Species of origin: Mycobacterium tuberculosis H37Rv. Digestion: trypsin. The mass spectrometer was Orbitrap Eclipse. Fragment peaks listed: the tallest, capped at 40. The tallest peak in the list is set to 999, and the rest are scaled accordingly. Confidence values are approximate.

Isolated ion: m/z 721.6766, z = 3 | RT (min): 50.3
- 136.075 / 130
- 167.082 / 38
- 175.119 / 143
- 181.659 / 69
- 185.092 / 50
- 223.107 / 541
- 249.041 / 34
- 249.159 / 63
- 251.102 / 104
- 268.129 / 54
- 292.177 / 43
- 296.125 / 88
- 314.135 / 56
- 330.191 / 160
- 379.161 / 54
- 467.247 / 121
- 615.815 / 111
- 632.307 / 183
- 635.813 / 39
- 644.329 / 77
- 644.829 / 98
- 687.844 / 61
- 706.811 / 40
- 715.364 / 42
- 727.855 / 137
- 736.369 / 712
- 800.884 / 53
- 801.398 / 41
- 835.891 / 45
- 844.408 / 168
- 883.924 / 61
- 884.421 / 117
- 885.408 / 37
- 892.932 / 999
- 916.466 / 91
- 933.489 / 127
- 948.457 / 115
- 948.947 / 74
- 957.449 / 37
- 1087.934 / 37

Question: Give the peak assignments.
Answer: y1 +R 175.12, y7 933.49, y7^2 467.25, y10^2 +PAE 615.82, y11^2 +G 644.33, y12^2 +S 687.84, y13^2 +P 736.37, y14^2 +E 800.88, y15^2 +S 844.41, y16^2 +P 892.93, b2 +SY 251.10, b3 +Q 379.16, y7-NH3 916.47, y11-NH3^2 635.81, y13-NH3^2 727.86, y15-NH3^2 835.89, y16-H2O^2 883.92, y16-NH3^2 884.42, y17-NH3^2 948.46, a2 223.11, internal PS-H2O 167.08, internal PS 185.09, internal PSE-H2O 296.13, internal PSE 314.14, imm Y 136.08, y11^2 13C 644.83

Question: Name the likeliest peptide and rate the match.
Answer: {"SYQPSEPSGPAEPVNRYER": "99%"}

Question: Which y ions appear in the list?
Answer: y1, y7, y10, y11, y12, y13, y14, y15 and y16.

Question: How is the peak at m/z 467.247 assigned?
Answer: The identity of the m/z 467.247 peak is y7^2: the last 7 residues (PVNRYER), charge 2+.